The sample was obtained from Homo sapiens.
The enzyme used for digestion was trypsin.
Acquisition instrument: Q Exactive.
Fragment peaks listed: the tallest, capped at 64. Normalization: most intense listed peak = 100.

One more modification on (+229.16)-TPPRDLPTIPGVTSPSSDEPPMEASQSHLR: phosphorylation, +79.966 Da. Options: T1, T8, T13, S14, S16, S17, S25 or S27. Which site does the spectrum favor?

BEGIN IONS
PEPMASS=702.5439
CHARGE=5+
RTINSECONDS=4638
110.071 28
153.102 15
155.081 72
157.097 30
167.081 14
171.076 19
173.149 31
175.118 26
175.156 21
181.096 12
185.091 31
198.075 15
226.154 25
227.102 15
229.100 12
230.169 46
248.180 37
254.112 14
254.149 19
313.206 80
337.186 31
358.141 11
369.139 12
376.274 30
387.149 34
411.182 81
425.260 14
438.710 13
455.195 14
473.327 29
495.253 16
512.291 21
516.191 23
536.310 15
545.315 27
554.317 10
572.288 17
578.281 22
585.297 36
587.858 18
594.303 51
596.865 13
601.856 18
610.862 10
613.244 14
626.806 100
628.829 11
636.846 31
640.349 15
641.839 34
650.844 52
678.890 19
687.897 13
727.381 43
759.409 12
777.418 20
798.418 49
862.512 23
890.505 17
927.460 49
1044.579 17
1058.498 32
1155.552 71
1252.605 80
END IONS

The site that agrees with b1 at 411.182, b5^2 at 438.710 and b6^2 at 495.253 is T1 and not T8. The modification must be on T1, not on T13, to fit b1 at 411.182, b8^2 at 594.303 and b9^2 at 650.844. The fragment evidence, b1 at 411.182, b8^2 at 594.303 and b9^2 at 650.844, agrees with T1 but not with S14. The modification lies on T1, hence (+229.16)-T(+79.97)PPRDLPTIPGVTSPSSDEPPMEASQSHLR.

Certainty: firm, 99%
Assignments:
626.81 → y11^2
411.18 → b1
1252.61 → y11
155.08 → internal PG
1155.55 → y10
650.84 → b9^2
594.30 → b8^2
798.42 → y7
927.46 → y8
230.17 → tag ion
727.38 → y6
585.30 → b8-18^2
387.15 → internal PSSD
641.84 → b9-18^2
1058.50 → y9
185.09 → internal SP
157.10 → internal GV
110.07 → immonium H
545.32 → b8-98^2
175.12 → y1
516.19 → internal PSSDE
578.28 → y10^2
512.29 → y4
777.42 → b12^2
254.15 → internal PGV
678.89 → b11-98^2
601.86 → b9-98^2
495.25 → b6^2
640.35 → y5
227.10 → internal EP
455.20 → internal EPPM
425.26 → y3
613.24 → internal PSSDEP
167.08 → internal SP-18
438.71 → b5^2
229.10 → internal PM
358.14 → internal PME